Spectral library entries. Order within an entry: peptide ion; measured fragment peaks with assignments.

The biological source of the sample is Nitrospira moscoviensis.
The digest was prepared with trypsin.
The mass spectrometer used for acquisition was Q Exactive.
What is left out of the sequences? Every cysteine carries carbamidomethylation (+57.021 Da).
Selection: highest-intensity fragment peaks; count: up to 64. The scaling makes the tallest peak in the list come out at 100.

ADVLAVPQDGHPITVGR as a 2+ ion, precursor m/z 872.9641
129.101,13 / 175.117,16 [y_1] / 209.042,9 / 221.586,9 / 284.194,12 [int VLA]
286.138,38 [b_3] / 301.015,9 / 325.229,7 / 343.527,8 / 357.174,19
374.677,7 / 399.222,27 [b_4] / 452.246,8 [b_5-H2O] / 470.259,34 [b_5] / 470.326,11
535.226,11 [int PQDGH] / 588.807,27 [y_11^2] / 642.382,16 [y_6] / 836.473,22 [y_8] / 1079.552,10 [y_10]
1176.604,100 [y_11] / 1177.847,9
Estimated confidence: 0.99

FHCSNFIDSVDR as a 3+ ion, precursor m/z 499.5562
110.071,46 [imm H] / 120.080,78 [imm F] / 129.102,41 / 130.086,12 / 141.101,9
147.112,26 / 157.133,14 / 169.097,8 / 175.118,48 [y_1] / 185.128,16
212.102,7 / 223.154,7 / 226.118,18 / 226.154,12 / 244.164,47
246.179,11 / 251.149,8 / 269.159,11 / 273.118,14 [y_2-NH3] / 282.180,11
283.177,14 / 285.132,26 [b_2] / 290.144,8 [y_2] / 297.154,48 / 311.170,10
327.201,22 / 343.196,12 / 343.698,19 / 349.689,11 / 350.181,27
363.686,11 / 364.182,11 / 374.645,17 / 382.245,12 / 389.213,8 [y_3]
410.237,20 / 440.213,15 / 445.165,12 [b_3] / 476.244,44 [y_4] / 477.197,15
509.177,7 [int CSNF] / 540.284,7 / 573.258,9 [y_5-H2O] / 574.246,7 [y_5-NH3] / 588.332,8
589.328,13 / 590.284,14 / 591.270,100 [y_5] / 615.381,13 / 646.237,21 [b_5]
653.397,17 / 654.392,7 / 685.381,13 / 686.389,21 / 694.419,9
695.424,17 / 699.354,7 / 704.354,10 [y_6] / 727.346,14 / 743.429,8
765.309,9 [a_6] / 793.304,22 [b_6] / 814.480,17 / 885.496,11
Estimated confidence: 0.99